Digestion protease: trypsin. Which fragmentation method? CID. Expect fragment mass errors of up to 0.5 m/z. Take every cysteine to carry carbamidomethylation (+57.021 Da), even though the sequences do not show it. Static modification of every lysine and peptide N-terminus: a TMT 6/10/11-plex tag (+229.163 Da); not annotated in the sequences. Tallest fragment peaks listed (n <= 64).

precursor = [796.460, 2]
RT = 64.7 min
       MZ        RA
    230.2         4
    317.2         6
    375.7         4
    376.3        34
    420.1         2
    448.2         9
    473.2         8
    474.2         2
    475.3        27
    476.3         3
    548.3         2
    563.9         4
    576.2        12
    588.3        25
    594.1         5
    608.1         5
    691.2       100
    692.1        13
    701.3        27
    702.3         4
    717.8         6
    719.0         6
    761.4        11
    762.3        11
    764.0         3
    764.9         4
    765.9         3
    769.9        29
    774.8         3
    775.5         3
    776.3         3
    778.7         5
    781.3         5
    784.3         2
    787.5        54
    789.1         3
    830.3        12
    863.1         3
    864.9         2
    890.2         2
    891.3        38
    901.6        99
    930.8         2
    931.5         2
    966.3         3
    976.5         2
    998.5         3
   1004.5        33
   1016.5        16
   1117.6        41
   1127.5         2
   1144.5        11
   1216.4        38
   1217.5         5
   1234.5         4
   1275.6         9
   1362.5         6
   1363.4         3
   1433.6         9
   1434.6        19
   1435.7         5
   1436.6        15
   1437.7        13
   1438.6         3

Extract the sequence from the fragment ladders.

A precursor at m/z 796.460 with charge 2+ means a neutral mass of 1590.905 Da.

Series: y; read from: C-terminus; start: water plus a proton (19.018):
y1 376.3: +357.3 = K(+229.16)
y2 475.3: +99.0 = V
y3 588.3: +113.0 = L/I
y4 701.3: +113.0 = L/I
y5 830.3: +129.0 = E
y6 901.6: +71.3 = A
y7 1016.5: +114.9 = D
y8 1144.5: +128.0 = Q
y9 1275.6: +131.1 = M
The whole peptide (MH+) lies 316.3 above the last y ion, matching S with the terminal +229.16

Beginning at a proton (1.007), read the b ions from the N-terminus:
b1 317.2: +316.2 = S with the terminal +229.16
b2 448.2: +131.0 = M
b3 576.2: +128.0 = Q
b4 691.2: +115.0 = D
b6 891.3: +200.1 = a gap that could be A + E, or L/I + S, or T + V
b7 1004.5: +113.2 = L/I
b8 1117.6: +113.1 = L/I
b9 1216.4: +98.8 = V
Remaining mass between the last b ion and MH+ - H2O: 357.5 = K(+229.16)

Calculated mass 1590.906 Da; matched peptide SMQDAELLVK. These steps cannot tell L from I.

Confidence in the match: 0.99
Labelled peaks:
  317.2 b1
  376.3 y1
  420.1 a2
  448.2 b2
  475.3 y2
  476.3 y2 13C
  548.3 a3
  576.2 b3
  588.3 y3
  691.2 b4
  692.1 b4 13C
  701.3 y4
  702.3 y4 13C
  787.5 precursor-H2O++
  830.3 y5
  891.3 b6
  901.6 y6
  976.5 a7
  998.5 y7-H2O
  1004.5 b7
  1016.5 y7
  1117.6 b8
  1127.5 y8-NH3
  1144.5 y8
  1216.4 b9
  1217.5 b9 13C
  1275.6 y9